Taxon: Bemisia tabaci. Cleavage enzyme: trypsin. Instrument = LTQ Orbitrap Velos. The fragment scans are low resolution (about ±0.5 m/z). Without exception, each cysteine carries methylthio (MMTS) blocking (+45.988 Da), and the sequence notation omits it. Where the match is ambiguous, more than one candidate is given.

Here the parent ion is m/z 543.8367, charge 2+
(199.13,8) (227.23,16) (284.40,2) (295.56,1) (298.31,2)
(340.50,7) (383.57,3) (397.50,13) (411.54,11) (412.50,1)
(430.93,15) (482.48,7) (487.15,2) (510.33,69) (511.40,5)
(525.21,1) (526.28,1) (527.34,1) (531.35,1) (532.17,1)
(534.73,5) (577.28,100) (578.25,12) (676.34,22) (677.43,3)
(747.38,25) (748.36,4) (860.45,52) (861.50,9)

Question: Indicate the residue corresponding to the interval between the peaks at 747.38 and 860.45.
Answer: A residue mass of 113.08, that of leucine or isoleucine (L/I), matches the observed gap of 113.07.

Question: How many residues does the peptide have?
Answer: It has 10 residues.

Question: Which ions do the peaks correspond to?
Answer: a2+ = 199.13, b2+ = 227.23, y8++ = 430.93, a5+ = 482.48, b5+ = 510.33, b5+ isotope = 511.40, precursor-H2O++ = 534.73, y5+ = 577.28, y5+ isotope = 578.25, y6+ = 676.34, y6+ isotope = 677.43, y7+ = 747.38, y7+ isotope = 748.36, y8+ = 860.45, y8+ isotope = 861.50

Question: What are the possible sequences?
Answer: IIIAVPTFGR, 0.99

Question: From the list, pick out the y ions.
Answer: y5, y6, y7 and y8.